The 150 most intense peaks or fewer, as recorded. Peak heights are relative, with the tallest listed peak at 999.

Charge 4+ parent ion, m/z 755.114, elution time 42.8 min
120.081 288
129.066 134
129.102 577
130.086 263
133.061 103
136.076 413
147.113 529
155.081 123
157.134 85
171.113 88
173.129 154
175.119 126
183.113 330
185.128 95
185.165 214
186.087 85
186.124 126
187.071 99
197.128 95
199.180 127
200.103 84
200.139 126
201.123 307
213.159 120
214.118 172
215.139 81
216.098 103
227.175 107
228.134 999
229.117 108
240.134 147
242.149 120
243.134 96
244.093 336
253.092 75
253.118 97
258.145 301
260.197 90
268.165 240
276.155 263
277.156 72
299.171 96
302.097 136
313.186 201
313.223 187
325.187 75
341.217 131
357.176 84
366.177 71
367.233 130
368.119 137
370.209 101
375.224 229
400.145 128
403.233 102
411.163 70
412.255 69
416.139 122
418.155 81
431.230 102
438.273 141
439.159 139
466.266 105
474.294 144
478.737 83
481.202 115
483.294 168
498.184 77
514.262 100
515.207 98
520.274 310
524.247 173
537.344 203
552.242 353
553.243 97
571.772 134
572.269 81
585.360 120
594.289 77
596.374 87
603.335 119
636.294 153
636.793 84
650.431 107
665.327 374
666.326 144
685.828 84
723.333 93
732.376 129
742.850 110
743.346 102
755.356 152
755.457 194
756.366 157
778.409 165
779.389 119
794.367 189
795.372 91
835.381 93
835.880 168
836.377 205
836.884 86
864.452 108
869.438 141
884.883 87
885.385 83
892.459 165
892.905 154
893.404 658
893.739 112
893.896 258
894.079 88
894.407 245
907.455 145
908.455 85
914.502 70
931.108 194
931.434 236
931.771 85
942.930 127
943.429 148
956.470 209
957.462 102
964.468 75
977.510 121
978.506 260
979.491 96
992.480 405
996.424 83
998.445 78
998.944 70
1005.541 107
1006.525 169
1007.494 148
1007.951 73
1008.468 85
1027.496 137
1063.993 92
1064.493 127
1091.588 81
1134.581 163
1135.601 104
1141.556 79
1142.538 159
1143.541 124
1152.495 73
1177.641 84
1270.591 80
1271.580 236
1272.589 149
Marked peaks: 147.113 is y1 +K, 276.155 is y2 +E, 375.224 is y3 +V, 474.294 is y4 +V, 603.335 is y5 +E, 732.376 is y6 +E, 869.438 is y7 +H, 956.470 is y8 +S, 478.737 is y8^2, 1027.496 is y9 +A, 514.262 is y9^2, 1142.538 is y10 +N[Deamidated], 571.772 is y10^2, 1271.580 is y11 +E, 636.294 is y11^2, 685.828 is y12^2 +V, 742.850 is y13^2 +N, 835.880 is y15^2 +GE, 892.905 is y16^2 +N, 129.066 is b2 +AG, 228.134 is b3 +V, 341.217 is b4 +L, 412.255 is b5 +A, 892.459 is b9, 1005.541 is b10 +I, 1134.581 is b11 +E, 129.102 is y1-18, 130.086 is y1-17, 258.145 is y2-18, 998.445 is y18-17^2, 200.139 is a3, 313.223 is a4, 302.097 is internal ADD, 366.177 is internal DHL, 368.119 is internal DDH, 411.163 is internal N[Deamidated]ASH, 439.159 is internal ADDH, 481.202 is internal DDHL, 277.156 is y2 13C, 572.269 is y10^2 13C, 636.793 is y11^2 13C, 743.346 is y13^2 13C, 836.377 is y15^2 13C, 836.884 is y15^2 13C2, 998.944 is y18-17^2 13C, 1143.541 is y10 13C, 1272.589 is y11 13C
ID: AGVLADDHLIEVNGENVEN[Deamidated]ASHEEVVEK
Match confidence: 99%
Calculated monoisotopic mass: 3016.4262 Da
Backbone bonds with an ion: 22 of 27
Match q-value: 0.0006
Source protein: Na(+)/H(+) exchange regulatory cofactor NHE-RF3 (Pdzk1, Q9JIL4)
Residues: 172-199
Species: Mus musculus
Neutral mass: 3016.427 Da
Stretches of unproven order: A1-G2, D6-L9, G14-E15

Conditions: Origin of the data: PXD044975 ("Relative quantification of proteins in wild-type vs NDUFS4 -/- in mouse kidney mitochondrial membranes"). In terms of species, the sample is from Mus musculus. Experimental condition: material: kidney mitochondrial membranes; genotype: Ndufs4 knockout (-/-); health: Leigh syndrome model; time: age 4-5 weeks. Protein cleavage by trypsin. The spectra come from Q Exactive HF, and fragmentation was by HCD.